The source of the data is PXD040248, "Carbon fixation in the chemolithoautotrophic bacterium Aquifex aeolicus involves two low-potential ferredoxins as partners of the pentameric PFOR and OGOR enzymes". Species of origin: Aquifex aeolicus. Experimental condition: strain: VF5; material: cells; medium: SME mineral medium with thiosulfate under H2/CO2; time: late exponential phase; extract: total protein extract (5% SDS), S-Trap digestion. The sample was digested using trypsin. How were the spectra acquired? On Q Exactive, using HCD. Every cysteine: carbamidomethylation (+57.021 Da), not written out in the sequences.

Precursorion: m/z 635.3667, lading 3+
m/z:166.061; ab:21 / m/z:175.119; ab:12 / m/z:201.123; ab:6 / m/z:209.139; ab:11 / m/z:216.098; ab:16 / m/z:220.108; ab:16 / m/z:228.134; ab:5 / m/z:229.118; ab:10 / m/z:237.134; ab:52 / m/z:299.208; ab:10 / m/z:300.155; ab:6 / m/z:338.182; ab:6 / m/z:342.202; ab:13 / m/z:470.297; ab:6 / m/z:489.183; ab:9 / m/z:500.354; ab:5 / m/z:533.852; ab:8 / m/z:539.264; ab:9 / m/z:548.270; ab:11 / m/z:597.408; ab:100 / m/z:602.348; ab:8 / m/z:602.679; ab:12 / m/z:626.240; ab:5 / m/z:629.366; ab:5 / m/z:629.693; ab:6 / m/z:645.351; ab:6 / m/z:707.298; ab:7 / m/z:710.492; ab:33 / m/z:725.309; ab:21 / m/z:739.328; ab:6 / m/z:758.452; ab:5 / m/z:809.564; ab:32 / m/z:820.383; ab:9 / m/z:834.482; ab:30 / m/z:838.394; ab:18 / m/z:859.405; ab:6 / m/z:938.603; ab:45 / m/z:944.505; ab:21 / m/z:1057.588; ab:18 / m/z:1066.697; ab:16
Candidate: VHTEEEIKEVLPLLVR (99%)
Modified residues: none
Theoretical neutral mass: 1903.0779 Da
Mass error: +0.2 ppm
Cleavages seen: 10 of 15
Species: Aquifex aeolicus
Precursor neutral mass: 1903.078 Da
Order not fixed by the main ion series: V1-H2, L13-V15
Peak identities:
m/z:166.061; ab:21; label:? / m/z:175.119; ab:12; label:y(1) / m/z:201.123; ab:6; label:int. EV-CO / m/z:209.139; ab:11; label:a(2) / m/z:216.098; ab:16; label:? / m/z:220.108; ab:16; label:? / m/z:228.134; ab:5; label:? / m/z:229.118; ab:10; label:int. EV / m/z:237.134; ab:52; label:b(2) / m/z:299.208; ab:10; label:y(5)++ / m/z:300.155; ab:6; label:? / m/z:338.182; ab:6; label:b(3) / m/z:342.202; ab:13; label:int. EVL / m/z:470.297; ab:6; label:int. IKEV / m/z:489.183; ab:9; label:int. TEEE / m/z:500.354; ab:5; label:y(4) / m/z:533.852; ab:8; label:y(9)++ / m/z:539.264; ab:9; label:b(9)-H2O++ / m/z:548.270; ab:11; label:b(9)++ / m/z:597.408; ab:100; label:y(5) / m/z:602.348; ab:8; label:? / m/z:602.679; ab:12; label:? / m/z:626.240; ab:5; label:? / m/z:629.366; ab:5; label:precursor-H2O+++ / m/z:629.693; ab:6; label:precursor-NH3+++ / m/z:645.351; ab:6; label:? / m/z:707.298; ab:7; label:b(6)-H2O / m/z:710.492; ab:33; label:y(6) / m/z:725.309; ab:21; label:b(6) / m/z:739.328; ab:6; label:? / m/z:758.452; ab:5; label:? / m/z:809.564; ab:32; label:y(7) / m/z:820.383; ab:9; label:b(7)-H2O / m/z:834.482; ab:30; label:y(14)++ / m/z:838.394; ab:18; label:b(7) / m/z:859.405; ab:6; label:? / m/z:938.603; ab:45; label:y(8) / m/z:944.505; ab:21; label:? / m/z:1057.588; ab:18; label:? / m/z:1066.697; ab:16; label:y(9)